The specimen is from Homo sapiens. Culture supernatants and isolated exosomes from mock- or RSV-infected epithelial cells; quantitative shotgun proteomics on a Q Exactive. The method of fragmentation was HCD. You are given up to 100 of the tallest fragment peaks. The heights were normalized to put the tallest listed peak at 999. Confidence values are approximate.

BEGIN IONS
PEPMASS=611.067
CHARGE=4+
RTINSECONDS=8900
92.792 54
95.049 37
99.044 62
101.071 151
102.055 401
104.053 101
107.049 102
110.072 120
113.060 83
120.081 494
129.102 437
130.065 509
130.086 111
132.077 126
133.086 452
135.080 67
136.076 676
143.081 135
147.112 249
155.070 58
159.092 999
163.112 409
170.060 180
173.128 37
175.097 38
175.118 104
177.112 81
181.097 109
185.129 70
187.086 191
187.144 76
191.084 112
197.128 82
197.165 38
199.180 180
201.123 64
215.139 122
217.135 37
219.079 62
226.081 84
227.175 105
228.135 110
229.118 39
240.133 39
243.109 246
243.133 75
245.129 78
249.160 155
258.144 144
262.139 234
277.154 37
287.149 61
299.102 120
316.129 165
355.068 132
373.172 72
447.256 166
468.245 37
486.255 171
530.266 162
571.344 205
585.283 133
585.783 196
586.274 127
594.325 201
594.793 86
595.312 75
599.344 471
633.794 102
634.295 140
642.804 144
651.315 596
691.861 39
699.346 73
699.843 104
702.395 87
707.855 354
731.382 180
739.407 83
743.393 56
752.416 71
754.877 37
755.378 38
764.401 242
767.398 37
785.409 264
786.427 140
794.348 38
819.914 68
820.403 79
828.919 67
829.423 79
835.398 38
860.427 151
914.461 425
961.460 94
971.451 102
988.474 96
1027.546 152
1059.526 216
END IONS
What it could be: {"KEDLIWELLNQAQEHFGKDK": "99%"}
Elemental formula: C110H169N29O34
Protein: Serotransferrin (TF, P02787)
Residues: 278-297
Organism: Homo sapiens
Labelled peaks: {"101.071": "immonium Q", "102.055": "immonium E", "110.072": "immonium H", "120.081": "immonium F", "129.102": "y1-H2O", "130.086": "y1-NH3", "147.112": "y1", "159.092": "immonium W", "187.086": "b3++", "199.180": "internal LI-CO", "201.123": "internal DL-CO", "215.139": "internal EL-CO", "227.175": "internal LI", "228.135": "internal LN", "229.118": "internal DL", "240.133": "b2-H2O", "243.109": "internal NQ", "243.133": "internal EL", "258.144": "b2", "262.139": "y2", "316.129": "internal WE", "373.172": "b3", "447.256": "y4", "468.245": "b4-H2O", "486.255": "b4", "530.266": "y9++", "571.344": "a5", "585.283": "y10-H2O++", "585.783": "y10-NH3++", "594.325": "y5", "599.344": "b5", "642.804": "y11-NH3++", "651.315": "y11++", "691.861": "b11++", "699.346": "y12-NH3++", "699.843": "y12-NH3++ M+1", "707.855": "y12++", "731.382": "y6", "764.401": "y13++", "767.398": "b6-H2O", "785.409": "b6", "819.914": "y14-H2O++", "820.403": "y14-NH3++", "828.919": "y14++", "829.423": "y14++ M+1", "860.427": "y7", "914.461": "b7", "971.451": "y8-NH3", "988.474": "y8", "1027.546": "b8", "1059.526": "y9"}